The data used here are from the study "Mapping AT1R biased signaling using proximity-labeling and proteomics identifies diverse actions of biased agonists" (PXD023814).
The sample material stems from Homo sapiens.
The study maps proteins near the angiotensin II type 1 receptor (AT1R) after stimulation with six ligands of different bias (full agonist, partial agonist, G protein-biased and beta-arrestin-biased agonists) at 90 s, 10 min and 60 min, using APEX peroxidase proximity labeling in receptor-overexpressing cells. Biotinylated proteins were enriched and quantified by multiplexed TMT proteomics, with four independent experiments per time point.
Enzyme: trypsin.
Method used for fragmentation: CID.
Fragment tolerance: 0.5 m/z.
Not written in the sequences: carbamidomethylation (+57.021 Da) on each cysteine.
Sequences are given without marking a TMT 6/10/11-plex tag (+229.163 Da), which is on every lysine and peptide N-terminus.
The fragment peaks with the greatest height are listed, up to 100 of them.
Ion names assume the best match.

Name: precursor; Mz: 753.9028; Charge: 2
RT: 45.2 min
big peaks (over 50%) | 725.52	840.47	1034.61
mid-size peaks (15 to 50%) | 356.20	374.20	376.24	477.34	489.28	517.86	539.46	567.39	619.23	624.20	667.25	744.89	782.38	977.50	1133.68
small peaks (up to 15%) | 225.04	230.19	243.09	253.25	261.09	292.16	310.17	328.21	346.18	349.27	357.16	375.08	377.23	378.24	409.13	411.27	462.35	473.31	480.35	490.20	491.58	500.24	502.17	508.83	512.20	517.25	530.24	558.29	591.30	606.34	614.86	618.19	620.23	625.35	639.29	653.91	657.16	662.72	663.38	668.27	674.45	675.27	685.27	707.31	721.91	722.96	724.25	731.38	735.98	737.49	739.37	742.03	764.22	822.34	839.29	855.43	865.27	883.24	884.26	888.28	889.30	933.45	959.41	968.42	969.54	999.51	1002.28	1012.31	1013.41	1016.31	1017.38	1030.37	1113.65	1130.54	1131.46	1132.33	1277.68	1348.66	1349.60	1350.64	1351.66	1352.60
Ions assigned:
376.24 y1
539.46 y2
725.52 y4
888.28 y5
1017.38 y6
1130.54 y7
619.23 b3
782.38 b4
839.29 b5
968.42 b6
707.31 y4-H2O
999.51 y6-H2O
500.24 y6-H2O²⁺
349.27 a1
462.35 a2
591.30 a3
744.89 prec-H2O²⁺
620.23 b3 13C
889.30 y5 13C
969.54 b6 13C
Candidate peptides:
1. M[+15.9949]LEYGEYK (prob. 99%)
Molecular formula: C63[13C]8H109N11[15N]2O20S
Error: +4.6 ppm
Explained intensity: 29%
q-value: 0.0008
Protein match: MAGUK p55 subfamily member 4 (MPP4, Q96JB8)
Residues: 493-500
Taxon: Homo sapiens
Precursor neutral mass: 1505.791 Da